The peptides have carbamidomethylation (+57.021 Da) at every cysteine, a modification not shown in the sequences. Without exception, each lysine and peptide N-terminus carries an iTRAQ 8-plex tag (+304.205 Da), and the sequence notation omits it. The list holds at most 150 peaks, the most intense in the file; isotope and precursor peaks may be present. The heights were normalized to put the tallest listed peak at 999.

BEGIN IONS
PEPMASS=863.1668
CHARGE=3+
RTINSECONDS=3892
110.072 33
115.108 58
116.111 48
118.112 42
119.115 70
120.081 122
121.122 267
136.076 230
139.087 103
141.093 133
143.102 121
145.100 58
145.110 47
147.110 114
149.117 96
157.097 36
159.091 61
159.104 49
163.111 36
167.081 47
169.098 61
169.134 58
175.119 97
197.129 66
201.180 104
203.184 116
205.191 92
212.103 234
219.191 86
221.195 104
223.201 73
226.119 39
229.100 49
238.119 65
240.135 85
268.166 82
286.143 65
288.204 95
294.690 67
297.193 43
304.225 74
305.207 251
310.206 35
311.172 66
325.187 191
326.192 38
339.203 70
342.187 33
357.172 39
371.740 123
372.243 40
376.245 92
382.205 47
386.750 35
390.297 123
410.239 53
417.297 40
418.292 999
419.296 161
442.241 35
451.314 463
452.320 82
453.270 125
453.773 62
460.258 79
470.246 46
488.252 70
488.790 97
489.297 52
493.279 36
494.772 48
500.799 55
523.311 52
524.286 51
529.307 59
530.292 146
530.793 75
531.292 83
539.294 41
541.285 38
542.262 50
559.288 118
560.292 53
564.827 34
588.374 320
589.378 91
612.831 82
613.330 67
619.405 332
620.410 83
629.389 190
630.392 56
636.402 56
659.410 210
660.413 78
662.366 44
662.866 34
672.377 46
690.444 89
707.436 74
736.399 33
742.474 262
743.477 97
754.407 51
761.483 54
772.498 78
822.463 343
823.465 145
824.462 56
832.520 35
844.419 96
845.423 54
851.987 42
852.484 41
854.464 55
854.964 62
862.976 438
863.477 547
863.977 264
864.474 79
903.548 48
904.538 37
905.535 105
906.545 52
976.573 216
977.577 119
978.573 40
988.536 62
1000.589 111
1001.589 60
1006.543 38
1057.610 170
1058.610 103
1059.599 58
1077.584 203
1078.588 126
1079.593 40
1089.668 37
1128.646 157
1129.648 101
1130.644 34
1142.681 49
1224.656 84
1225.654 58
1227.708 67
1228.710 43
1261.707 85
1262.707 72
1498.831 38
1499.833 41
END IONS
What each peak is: y_1 = 451.31, y_2 = 588.37, y_2 2+ = 294.69, y_3 = 659.41, y_4 = 772.50, y_4 2+ = 386.75, y_6 = 1000.59, y_6 2+ = 500.80, y_7 = 1057.61, y_7 2+ = 529.31, y_8 = 1128.65, y_8 2+ = 564.83, y_9 = 1227.71, y_12 = 1498.83, b_1 = 418.29, b_3 = 629.39, b_4 = 742.47, b_5 = 905.54, b_6 = 976.57, b_7 = 1089.67, b_9 = 1261.71, a_1 = 390.30, internal AGP = 226.12, internal PNI = 325.19, internal PNIY = 488.25, internal PNIYA = 559.29, H immonium = 110.07, Y immonium = 136.08, reporter = 115.11, reporter = 116.11, reporter = 118.11, reporter = 119.12, reporter = 121.12, internal PNI isotope = 326.19, b_1 isotope = 419.30, y_1 isotope = 452.32, internal PNIYA isotope = 560.29, y_2 isotope = 589.38, b_3 isotope = 630.39, y_3 isotope = 660.41, b_4 isotope = 743.48, b_5 isotope = 906.55, b_6 isotope = 977.58, b_6 2nd isotope = 978.57, y_6 isotope = 1001.59, y_7 isotope = 1058.61, y_8 isotope = 1129.65, y_8 2nd isotope = 1130.64, y_9 isotope = 1228.71, b_9 isotope = 1262.71, y_12 isotope = 1499.83
Hits: {"IPNIYAIGDVVAGPMLAHK": "99%"}
PTMs: only the fixed ones; Chemical formula: C105[13C]14H195N29[15N]2O30S; Precursor error: -1.2 ppm; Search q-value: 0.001; Neutral mass: 2586.479 Da; Residues whose order the peaks leave open: P2-N3, G8-D9, P14-M15

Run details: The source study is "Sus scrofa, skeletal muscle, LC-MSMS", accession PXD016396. Organism: Sus scrofa domesticus. Sample details: run type: fraction series; strain: Duroc x Landrace x Large White crossbred; material: longissimus dorsi skeletal muscle; multiplexed diets: control (1.31% lysine), lysine deficiency (0.83% lysine), lysine rescue, pooled reference; fraction: 12. Enzymatic digestion was performed using trypsin. Acquisition: HCD on Orbitrap Fusion.